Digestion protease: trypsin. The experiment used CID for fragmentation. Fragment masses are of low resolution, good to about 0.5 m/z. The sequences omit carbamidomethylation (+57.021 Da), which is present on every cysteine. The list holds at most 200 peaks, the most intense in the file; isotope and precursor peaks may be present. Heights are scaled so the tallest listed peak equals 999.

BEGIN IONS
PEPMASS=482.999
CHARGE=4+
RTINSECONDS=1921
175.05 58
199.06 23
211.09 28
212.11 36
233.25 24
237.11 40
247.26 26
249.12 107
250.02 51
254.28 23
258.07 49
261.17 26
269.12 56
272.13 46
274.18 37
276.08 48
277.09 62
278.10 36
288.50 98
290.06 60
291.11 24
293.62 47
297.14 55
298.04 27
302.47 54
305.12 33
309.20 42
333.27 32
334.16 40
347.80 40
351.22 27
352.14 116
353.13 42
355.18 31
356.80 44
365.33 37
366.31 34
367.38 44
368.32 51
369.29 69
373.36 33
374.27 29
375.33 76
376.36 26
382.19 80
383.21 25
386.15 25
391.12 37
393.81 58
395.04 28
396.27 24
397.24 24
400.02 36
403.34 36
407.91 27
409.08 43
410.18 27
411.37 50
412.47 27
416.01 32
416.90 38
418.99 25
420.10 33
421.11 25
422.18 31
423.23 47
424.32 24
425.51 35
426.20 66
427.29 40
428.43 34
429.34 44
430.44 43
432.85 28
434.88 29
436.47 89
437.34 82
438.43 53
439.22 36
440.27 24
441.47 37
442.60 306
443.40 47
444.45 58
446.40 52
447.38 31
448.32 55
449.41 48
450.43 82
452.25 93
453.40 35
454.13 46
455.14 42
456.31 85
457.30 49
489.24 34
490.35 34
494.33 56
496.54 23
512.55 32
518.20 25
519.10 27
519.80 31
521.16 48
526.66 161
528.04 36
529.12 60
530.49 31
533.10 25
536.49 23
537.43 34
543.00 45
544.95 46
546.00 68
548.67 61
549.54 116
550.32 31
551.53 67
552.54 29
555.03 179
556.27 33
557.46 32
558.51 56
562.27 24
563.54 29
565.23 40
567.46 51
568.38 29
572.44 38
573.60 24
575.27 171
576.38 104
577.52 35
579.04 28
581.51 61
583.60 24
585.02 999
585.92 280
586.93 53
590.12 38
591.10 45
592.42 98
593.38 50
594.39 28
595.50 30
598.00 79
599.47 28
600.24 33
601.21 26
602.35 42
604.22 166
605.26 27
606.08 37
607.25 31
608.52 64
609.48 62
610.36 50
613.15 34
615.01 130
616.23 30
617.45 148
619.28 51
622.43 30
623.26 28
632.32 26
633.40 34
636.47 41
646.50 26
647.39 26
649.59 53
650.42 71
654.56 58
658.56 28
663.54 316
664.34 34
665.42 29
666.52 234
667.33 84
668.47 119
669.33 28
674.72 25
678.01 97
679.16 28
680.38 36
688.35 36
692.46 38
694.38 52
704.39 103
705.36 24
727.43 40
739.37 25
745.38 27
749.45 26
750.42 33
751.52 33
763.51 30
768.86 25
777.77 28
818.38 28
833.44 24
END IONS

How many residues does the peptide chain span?
The peptide is 17 residues long.

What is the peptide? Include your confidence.
HVDDHPPKAVEEVTVEK (99%)

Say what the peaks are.
b3 352.14; y12+++ 442.60; b12+++ 452.25; y14+++ 526.66; y5 575.27; b5 604.22; b5 iso1 605.26; y11++ 615.01; y12++ 663.54; b12++ 678.01; y6 704.39; y6 iso1 705.36

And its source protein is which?
Tight junction protein 1 (Tjp1, P39447, Mus musculus), residues 358 to 374.